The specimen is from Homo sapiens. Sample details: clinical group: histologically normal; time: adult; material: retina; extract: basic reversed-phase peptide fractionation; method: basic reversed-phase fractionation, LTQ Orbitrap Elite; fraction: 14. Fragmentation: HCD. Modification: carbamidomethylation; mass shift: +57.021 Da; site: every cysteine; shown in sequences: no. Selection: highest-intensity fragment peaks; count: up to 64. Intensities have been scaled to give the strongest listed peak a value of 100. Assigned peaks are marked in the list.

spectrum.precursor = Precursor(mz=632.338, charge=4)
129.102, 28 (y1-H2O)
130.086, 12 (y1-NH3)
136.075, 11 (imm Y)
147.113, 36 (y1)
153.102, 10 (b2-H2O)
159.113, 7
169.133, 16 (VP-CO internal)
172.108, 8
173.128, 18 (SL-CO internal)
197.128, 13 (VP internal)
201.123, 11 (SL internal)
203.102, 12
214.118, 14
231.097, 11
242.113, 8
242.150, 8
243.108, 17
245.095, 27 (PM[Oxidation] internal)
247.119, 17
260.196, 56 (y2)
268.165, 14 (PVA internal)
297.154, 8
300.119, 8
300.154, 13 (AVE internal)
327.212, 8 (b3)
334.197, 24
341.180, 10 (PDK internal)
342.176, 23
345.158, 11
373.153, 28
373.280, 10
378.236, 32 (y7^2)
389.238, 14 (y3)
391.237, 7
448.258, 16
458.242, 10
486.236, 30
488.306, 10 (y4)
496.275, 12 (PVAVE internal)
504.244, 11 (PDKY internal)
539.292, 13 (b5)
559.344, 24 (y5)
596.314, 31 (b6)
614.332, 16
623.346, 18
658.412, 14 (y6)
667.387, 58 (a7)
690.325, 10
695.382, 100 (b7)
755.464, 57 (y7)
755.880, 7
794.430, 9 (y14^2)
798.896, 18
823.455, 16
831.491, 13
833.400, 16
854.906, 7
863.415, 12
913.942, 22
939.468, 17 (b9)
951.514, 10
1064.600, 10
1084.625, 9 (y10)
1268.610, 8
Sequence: LGRPDGVPM[Oxidation]PDKYSLEPVAVELK, almost certain, 99%
Elemental formula: C113H184N28O35S | Theoretical neutral mass: 2525.3200 Da | Intensity explained: 60% | Protein's organism: Homo sapiens | Measured neutral mass: 2525.323 Da | Order not shown by the fragments: L1-R3, P4-D5, P8-M9, P10-Y13, S14-E16